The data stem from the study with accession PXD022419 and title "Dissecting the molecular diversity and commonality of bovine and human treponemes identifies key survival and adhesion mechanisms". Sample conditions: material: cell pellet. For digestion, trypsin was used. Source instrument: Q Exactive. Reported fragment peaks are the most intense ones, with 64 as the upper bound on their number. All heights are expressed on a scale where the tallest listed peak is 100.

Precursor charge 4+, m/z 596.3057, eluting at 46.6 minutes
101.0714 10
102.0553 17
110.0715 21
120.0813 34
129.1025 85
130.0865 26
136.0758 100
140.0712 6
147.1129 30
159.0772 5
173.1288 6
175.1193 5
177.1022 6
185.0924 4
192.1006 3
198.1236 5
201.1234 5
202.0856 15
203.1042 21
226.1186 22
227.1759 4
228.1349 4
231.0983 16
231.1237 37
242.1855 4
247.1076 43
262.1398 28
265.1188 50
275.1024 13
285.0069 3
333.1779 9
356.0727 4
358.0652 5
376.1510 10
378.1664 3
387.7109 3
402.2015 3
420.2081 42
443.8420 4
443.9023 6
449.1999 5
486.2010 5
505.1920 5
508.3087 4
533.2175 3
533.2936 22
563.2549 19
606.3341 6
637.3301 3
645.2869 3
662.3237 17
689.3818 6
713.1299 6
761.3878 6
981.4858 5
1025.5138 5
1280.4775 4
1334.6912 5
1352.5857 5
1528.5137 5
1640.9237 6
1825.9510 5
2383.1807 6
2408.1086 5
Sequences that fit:
1. EYTEFLKHPQKYEGVISADK	90%
Modifications: none
Formula: C109H164N26O34
Calculated monoisotopic mass: 2381.1903 Da
Error: +1.4 ppm
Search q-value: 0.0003
Residues the ladder does not order: E1-H8, P9-K11, Y12-E13, G14-V15
Peaks accounted for: 101.07 immonium Q; 102.06 a1; 110.07 immonium H; 120.08 immonium F; 129.10 y1-18; 130.09 y1-17; 136.08 immonium Y; 147.11 y1; 159.08 SA internal; 173.13 IS-28 internal; 198.12 PQ-28 internal; 201.12 IS internal; 203.10 TE-28 internal; 226.12 PQ internal; 231.10 TE internal; 242.19 LK internal; 262.14 y2; 265.12 a2; 275.10 b2-18; 333.18 y3; 376.15 b3-18; 378.17 TEF internal; 402.20 y4-18; 420.21 y4; 449.20 YEGV internal; 505.19 b4-18; 533.29 y5; 689.38 y7; 981.49 y9; 1025.51 b17^2; 1334.69 y12